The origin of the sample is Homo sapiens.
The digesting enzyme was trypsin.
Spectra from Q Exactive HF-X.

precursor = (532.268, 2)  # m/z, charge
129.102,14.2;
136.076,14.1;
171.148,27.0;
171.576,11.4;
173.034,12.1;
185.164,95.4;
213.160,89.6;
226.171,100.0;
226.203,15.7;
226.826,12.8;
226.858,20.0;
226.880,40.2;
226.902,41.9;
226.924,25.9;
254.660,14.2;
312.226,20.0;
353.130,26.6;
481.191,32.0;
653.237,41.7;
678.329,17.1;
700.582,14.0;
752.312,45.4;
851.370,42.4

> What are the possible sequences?
LVVVGDGAC(mmts)GK
Est. probability: 0.99

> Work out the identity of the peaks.
129.102	y1-18
185.164	a2
213.160	b2
312.226	b3
353.130	y3
481.191	y5
653.237	y7
752.312	y8
851.370	y9

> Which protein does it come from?
Rho-related GTP-binding protein RhoB (RHOB, P62745), residues 8 to 18.